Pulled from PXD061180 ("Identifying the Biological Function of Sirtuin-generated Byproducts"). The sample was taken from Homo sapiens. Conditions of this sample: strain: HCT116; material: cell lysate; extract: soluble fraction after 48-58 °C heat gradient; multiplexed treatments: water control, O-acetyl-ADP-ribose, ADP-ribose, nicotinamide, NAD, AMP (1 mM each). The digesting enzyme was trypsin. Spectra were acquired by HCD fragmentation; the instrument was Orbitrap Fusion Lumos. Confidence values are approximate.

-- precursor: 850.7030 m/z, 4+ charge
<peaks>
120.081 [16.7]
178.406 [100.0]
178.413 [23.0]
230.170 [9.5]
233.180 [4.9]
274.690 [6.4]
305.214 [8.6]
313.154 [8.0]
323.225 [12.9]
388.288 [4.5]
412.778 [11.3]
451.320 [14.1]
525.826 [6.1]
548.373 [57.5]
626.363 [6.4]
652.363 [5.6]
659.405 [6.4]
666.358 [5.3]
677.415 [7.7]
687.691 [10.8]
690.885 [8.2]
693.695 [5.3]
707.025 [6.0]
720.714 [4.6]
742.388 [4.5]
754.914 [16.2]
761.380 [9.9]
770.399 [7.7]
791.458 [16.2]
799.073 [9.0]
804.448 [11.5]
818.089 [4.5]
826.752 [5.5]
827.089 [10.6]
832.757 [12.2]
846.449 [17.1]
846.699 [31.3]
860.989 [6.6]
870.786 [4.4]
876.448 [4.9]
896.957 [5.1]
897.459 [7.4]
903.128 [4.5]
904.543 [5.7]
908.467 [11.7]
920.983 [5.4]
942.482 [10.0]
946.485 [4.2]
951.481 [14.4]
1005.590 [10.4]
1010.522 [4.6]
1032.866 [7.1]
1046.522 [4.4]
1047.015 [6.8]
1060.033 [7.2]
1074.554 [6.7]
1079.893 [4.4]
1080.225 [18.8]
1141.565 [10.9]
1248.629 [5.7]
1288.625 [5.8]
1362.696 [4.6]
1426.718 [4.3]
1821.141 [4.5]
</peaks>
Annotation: y2(2+) (274.690), tag ion (305.214), b2(2+) (412.778), y1 (451.320), b4(2+) (525.826), y2 (548.373), b6(2+) (626.363), y3-H2O (659.405), y3 (677.415), b7(2+) (690.885), b8(2+) (754.914), y4 (791.458), b9(2+) (804.448), precursor-NH3(4+) (846.449), precursor-NH3(4+) isotope (846.699), b10(2+) (860.989), y12(2+) (896.957), y12(2+) isotope (897.459), y5 (904.543), y13(2+) (946.485), y6 (1005.590), y14(2+) (1010.522), b13(2+) (1060.033), b14(2+) (1141.565), b16(2+) (1248.629), y19(2+) (1288.625), b19(2+) (1426.718)
Peptide: [TMTpro]-SK[TMTpro]PESNEQVLSC[Carbamidomethyl]EYITLNEPK[TMTpro] with a sodium ion in place of a proton (+21.982 Da); the site is not settled
Confidence in the match: 90%
Protein match: Pseudouridylate synthase TRUB1 (TRUB1, Q8WWH5)
Residues: 320-340
Observed mass: 3398.783 Da